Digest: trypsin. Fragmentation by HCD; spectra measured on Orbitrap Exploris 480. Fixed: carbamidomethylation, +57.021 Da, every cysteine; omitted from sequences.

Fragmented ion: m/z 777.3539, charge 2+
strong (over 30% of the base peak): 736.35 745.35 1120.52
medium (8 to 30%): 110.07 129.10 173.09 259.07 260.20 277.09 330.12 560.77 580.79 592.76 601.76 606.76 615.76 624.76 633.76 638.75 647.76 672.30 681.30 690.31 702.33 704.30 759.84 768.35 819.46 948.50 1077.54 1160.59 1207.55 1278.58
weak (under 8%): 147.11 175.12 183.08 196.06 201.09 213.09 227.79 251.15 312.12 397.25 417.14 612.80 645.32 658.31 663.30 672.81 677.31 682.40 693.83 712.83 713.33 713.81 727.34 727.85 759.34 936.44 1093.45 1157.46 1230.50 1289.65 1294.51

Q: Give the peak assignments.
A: 745.35 prec-CH4SO²⁺, 647.76 b10²⁺, 768.35 prec-H2O²⁺, 819.46 y6, 260.20 y2, 704.30 b11²⁺, 580.79 y9-CH4SO²⁺, 638.75 b10-H2O²⁺, 129.10 y1-H2O, 948.50 y7, 1207.55 y9-NH3, 110.07 imm. H, 1077.54 y8, 1160.59 y9-CH4SO, 173.09 a2, 682.40 y5, 645.32 y10-CH4SO²⁺, 147.11 y1, 183.08 b2-H2O, 397.25 y3, 201.09 b2, 612.80 y9²⁺, 1157.46 b9, 1093.45 b9-CH4SO, 677.31 y10²⁺, 1294.51 b10, 312.12 b3-H2O, 712.83 y11²⁺

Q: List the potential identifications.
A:
#1 EAEM(ox)EEHREHIK	0.99

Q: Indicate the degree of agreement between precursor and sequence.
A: The error is -0.5 ppm, given a calculated m/z of 777.3543.

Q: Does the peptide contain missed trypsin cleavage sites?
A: Yes, 1: after R8.

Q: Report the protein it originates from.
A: Eukaryotic translation initiation factor 4 gamma 1 (Eif4g1, Q6NZJ6), residues 1012 to 1023.